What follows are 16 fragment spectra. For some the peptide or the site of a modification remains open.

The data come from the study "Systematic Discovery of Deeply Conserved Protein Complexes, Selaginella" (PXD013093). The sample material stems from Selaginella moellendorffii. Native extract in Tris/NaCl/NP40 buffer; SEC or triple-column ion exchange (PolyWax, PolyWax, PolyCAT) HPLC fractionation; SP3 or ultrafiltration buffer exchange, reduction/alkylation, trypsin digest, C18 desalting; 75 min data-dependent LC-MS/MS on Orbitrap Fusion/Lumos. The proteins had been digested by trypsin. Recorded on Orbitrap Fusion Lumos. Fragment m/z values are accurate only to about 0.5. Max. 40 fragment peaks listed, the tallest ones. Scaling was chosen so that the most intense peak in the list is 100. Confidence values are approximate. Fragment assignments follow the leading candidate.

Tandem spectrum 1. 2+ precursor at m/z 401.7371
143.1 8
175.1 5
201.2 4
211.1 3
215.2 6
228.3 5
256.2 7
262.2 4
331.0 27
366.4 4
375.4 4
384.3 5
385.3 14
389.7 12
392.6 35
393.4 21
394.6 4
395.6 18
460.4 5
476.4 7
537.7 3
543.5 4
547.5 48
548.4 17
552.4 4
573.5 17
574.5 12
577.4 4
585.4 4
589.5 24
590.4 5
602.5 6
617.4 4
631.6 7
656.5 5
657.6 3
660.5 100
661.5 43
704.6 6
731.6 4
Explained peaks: y4 460.4, y5 +S 547.5, y6 +I 660.5, y6^2 331.0, y7 +A 731.6, y7^2 366.4, b2 +AA 143.1, b3 +I 256.2, b6 +SEL 585.4, b7 +A 656.5, y2-NH3 201.2, a3 228.3, precursor-H2O^2 392.6, y5+i 548.4, y6+i 661.5
Peptide call: AAISELAK
Conf.: 98%
Calculated mass: 801.4596 Da; Error: +0.0 ppm; Explained intensity: 61%; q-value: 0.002

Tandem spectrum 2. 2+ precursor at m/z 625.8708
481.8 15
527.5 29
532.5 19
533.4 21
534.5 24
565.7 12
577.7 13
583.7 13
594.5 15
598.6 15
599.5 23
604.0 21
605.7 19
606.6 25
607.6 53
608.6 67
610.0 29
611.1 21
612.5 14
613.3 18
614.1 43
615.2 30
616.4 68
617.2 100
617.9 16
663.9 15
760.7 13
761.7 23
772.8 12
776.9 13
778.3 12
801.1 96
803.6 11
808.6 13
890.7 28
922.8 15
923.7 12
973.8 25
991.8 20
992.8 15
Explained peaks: -
Peptide call: unassigned

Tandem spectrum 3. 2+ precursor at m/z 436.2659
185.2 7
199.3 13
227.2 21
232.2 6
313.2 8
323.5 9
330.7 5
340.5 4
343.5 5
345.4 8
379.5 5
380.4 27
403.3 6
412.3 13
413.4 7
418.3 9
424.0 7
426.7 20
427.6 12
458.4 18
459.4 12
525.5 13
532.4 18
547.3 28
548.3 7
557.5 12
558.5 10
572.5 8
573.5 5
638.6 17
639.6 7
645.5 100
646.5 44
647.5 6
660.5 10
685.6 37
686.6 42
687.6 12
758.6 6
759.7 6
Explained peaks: y3 +IDR 403.3, y4 +E 532.4, y5 +L 645.5, y5^2 323.5, y6 +L 758.6, b2 +IL 227.2, b3 +L 340.5, a2 199.3, y5+i 646.5
Peptide call: ILLEIDR
Conf.: 55%

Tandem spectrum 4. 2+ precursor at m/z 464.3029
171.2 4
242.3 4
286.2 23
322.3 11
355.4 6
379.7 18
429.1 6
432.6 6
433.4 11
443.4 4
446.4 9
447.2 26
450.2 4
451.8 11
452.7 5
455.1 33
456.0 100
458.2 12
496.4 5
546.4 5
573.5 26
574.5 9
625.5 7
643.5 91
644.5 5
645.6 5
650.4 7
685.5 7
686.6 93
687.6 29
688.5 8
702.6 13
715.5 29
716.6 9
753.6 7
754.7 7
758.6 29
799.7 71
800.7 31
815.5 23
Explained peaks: y5 573.5, y6 +L 686.6, y7 +I 799.7, b2 +KI 242.3, b3 +L 355.4, b7 753.6, precursor-H2O^2 455.1, y5+i 574.5, y6+i 687.6, y7+i 800.7
Peptide call: KILGEIVR
Conf.: 45%

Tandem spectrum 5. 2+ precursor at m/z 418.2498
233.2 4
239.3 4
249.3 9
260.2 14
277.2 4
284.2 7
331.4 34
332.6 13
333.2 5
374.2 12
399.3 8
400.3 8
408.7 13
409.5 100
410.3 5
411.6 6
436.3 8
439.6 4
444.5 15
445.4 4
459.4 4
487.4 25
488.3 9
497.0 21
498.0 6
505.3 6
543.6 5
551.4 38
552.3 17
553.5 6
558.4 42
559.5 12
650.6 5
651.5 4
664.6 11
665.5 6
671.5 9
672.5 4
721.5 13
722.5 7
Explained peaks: y2 +LK 260.2, y3 +A 331.4, y4 +L 444.5, y5 +V 543.6, b4 505.3, b3-H2O 374.2, b4-H2O 487.4, b5-H2O 558.4, b6-H2O 671.5, precursor-H2O^2 409.5, y4+i 445.4, b4-H2O+i 488.3, b5-H2O+i 559.5, b6-H2O+i 672.5
Peptide call: EYVLALK
Conf.: 80%

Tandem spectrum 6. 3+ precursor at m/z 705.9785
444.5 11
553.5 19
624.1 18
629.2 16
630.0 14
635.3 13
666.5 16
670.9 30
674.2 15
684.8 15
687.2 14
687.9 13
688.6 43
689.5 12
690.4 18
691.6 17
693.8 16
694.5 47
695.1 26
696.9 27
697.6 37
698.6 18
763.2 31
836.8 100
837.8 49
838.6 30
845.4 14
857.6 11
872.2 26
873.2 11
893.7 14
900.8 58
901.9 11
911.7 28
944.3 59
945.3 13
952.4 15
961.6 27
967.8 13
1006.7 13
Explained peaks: y13^2 763.2, y14^2 +F 836.8, y15^2 +A 872.2, y16^2 +G 900.8, y17^2 +S 944.3, b13^2 693.8
Peptide call: DNSGAFEDVEQGHETVPER
Conf.: 55%

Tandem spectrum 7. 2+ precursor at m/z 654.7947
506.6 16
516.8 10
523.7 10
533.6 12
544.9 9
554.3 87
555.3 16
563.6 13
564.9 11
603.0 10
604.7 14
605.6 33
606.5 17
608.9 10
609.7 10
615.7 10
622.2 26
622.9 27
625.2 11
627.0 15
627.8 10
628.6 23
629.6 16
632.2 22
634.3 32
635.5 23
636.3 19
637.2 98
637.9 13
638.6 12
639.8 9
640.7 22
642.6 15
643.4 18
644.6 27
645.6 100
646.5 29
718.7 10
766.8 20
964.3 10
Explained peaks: y4 506.6, y5 +G 563.6, precursor-H2O^2 645.6
Peptide call: EVDSSNNGPFSR
Conf.: 50%

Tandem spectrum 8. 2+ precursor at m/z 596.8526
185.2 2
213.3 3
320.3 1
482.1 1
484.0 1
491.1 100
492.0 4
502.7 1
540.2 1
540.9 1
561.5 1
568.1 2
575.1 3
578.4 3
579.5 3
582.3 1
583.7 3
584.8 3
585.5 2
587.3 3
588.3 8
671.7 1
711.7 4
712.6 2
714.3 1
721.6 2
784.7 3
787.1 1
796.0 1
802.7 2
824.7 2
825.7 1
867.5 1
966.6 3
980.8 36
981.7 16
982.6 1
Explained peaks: -
Peptide call: unassigned

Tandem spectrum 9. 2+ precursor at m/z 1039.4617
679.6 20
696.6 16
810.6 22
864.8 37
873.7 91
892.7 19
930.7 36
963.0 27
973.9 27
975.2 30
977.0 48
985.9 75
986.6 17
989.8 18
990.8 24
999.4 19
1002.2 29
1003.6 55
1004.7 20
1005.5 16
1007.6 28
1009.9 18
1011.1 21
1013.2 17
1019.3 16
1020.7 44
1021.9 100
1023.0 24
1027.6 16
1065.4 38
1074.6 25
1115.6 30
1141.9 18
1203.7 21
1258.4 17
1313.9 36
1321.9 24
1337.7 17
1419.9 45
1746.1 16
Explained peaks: -
Peptide call: unassigned

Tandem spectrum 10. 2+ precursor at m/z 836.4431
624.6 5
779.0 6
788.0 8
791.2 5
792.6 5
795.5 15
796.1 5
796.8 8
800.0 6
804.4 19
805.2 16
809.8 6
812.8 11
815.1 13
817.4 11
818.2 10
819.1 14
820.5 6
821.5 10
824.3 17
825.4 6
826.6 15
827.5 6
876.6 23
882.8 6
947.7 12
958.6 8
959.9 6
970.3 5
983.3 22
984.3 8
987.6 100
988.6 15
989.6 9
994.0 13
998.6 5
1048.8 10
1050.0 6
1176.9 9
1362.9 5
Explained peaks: y7 876.6, y8 +A 947.7, y9 +T 1048.8, y10 +Q 1176.9, y12 +SV 1362.9, b6 624.6, b8 +TA 796.8, y9+i 1050.0
Peptide call: IPVSVQTAPTM(ox)EQVR
Conf.: 55%

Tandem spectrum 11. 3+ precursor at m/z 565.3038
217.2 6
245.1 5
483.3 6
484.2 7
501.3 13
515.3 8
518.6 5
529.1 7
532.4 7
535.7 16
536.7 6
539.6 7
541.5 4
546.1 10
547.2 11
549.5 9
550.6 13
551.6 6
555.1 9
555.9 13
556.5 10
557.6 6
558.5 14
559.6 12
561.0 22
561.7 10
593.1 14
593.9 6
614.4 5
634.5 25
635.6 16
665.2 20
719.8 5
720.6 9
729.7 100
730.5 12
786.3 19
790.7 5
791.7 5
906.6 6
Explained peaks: -
Peptide call: no peptide assigned

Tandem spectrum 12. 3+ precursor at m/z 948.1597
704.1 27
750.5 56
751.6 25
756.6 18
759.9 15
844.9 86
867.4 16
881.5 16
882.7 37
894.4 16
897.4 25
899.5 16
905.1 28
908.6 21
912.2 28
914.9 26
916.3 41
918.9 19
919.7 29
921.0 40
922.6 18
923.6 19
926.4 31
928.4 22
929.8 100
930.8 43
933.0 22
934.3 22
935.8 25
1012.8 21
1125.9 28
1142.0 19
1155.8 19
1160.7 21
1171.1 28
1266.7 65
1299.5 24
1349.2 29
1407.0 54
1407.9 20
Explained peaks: y8 1012.8, y9 +L 1125.9, y12 +PLA 1407.0, y12^2 704.1, y20^3 750.5, y23^3 +PEG 844.9, b18^2 916.3, b24^2 1299.5, y16^2 or y7 897.4, y12+i 1407.9
Peptide call: VVLPEGSRDPSVEAPLALDEQHQEVK
Conf.: 40%

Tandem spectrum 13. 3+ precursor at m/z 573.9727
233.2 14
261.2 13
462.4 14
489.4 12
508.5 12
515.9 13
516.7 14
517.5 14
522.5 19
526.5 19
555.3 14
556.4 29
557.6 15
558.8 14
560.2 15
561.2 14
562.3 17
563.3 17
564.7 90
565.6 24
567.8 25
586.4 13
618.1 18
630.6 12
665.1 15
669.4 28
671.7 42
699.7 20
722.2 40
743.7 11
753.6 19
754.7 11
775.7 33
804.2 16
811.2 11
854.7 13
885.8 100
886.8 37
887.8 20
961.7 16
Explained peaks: y4 522.5, y5 +F 669.4, y7 +GQ 854.7, y13^2 775.7, y14^2 +A 811.2, b7 753.6, b9^2 +LG 462.4, b10^2 +Q 526.5, b10-H2O^2 or y13^3 517.5, b7+i 754.7
Peptide call: VAANHLFLGQFEAFR
Conf.: 60%

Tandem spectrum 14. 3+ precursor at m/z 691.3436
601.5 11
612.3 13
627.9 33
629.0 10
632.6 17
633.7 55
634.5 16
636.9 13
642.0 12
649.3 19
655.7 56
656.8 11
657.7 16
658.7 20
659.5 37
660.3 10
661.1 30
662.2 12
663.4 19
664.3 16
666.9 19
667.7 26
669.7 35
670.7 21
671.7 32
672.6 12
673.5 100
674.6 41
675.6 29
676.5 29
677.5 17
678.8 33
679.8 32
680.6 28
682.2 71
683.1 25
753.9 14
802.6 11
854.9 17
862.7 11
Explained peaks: -
Peptide call: no confident match

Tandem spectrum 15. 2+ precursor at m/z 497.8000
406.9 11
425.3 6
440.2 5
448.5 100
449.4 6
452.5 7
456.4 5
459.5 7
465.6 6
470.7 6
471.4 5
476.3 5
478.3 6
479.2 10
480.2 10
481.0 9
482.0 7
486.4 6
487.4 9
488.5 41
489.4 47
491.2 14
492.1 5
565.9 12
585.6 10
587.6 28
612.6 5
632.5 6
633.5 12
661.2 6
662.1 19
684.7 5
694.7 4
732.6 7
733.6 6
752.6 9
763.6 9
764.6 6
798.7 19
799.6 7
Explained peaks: y4 456.4, y5 +E 585.6, y7 +NV 798.7, y8^2 +P 448.5, precursor-H2O^2 488.5, y7+i 799.6
Peptide call: VPNVEPLVK
Conf.: 60%

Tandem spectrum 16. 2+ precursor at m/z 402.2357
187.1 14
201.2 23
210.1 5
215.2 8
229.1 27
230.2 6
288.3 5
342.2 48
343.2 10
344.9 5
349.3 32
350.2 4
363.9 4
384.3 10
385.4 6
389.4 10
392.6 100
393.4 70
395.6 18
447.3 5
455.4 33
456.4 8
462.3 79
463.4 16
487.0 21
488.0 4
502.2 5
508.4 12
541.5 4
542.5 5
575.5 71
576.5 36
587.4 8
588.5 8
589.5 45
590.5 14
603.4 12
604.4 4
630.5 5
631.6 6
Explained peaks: y3 +SSR 349.3, y4 +L 462.3, y5 +L 575.5, y5^2 288.3, y6^2 +L 344.9, b2 +DL 229.1, b3 +L 342.2, b4 +L 455.4, b5 +S 542.5, a2 201.2, y3+i 350.2, b4+i 456.4, y4+i 463.4, y5+i 576.5
Peptide call: DLLLSSR
Conf.: 85%
Calculated mass: 802.4549 Da; Error: +2.5 ppm; Explained intensity: 49%; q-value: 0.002